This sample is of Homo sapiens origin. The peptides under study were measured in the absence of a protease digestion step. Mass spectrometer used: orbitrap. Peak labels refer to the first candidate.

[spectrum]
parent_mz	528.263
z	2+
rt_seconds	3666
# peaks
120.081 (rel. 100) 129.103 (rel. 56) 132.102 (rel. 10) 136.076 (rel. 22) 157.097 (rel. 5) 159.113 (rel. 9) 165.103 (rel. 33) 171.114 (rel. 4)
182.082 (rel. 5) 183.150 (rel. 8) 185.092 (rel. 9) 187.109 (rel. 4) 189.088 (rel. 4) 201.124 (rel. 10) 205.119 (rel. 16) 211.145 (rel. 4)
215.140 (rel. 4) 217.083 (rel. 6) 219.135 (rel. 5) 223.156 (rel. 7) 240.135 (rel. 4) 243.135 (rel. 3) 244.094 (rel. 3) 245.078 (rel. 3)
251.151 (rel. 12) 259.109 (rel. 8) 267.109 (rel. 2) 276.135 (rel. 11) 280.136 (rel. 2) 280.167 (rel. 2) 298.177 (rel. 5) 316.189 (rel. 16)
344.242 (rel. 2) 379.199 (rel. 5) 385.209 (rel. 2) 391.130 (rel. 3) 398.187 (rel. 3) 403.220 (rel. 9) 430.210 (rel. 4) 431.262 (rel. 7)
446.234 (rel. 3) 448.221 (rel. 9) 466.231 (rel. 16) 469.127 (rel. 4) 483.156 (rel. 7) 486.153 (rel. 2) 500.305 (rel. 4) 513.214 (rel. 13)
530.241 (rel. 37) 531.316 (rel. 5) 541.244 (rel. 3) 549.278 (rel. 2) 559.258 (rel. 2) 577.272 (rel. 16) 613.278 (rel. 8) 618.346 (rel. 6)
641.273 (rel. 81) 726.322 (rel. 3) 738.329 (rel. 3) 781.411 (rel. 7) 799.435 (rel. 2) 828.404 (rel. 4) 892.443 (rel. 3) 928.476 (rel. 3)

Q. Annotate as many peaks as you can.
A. 205.119 = y2+ | 251.151 = b2+ | 398.187 = b3+ | 513.214 = b4+ | 641.273 = b5+ | 738.329 = b6+ | 187.109 = y2-H2O+ | 577.272 = b5-CH4SO+ | 223.156 = a2+ | 613.278 = a5+ | 280.167 = PLS-H2O internal | 298.177 = PLS internal | 391.130 = M[+15.9949]DQ internal

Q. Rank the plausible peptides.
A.
- HLM[+15.9949]DQPLSV - very strong, 99%

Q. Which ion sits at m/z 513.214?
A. The ion b4+ accounts for m/z 513.214: the first 4 residues (HLMD), charge 1+.